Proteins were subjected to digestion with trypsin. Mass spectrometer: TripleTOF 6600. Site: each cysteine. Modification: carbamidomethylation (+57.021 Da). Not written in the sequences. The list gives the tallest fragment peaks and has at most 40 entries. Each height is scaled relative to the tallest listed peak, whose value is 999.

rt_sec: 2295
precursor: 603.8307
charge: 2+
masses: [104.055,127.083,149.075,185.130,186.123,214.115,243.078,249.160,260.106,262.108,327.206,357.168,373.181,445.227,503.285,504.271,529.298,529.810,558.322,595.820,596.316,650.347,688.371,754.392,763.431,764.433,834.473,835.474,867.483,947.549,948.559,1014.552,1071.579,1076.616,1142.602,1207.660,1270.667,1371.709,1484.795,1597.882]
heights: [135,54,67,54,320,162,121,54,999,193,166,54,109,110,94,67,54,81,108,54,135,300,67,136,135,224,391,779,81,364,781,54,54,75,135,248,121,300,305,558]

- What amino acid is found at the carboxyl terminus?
  K (lysine).

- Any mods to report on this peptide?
  No modifications to list.

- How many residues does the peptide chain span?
  10 residues.

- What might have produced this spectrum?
  - MQIAIFNLEK, probability 99%

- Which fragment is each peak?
  104.055 (imm(M)), 243.078 (b(2)-NH3), 260.106 (b(2)), 503.285 (y(4)), 529.298 (y(9)-H2O++), 650.347 (y(5)), 763.431 (y(6)), 834.473 (y(7)), 947.549 (y(8))

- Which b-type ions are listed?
  b2.

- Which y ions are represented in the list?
  y4, y5, y6, y7 and y8.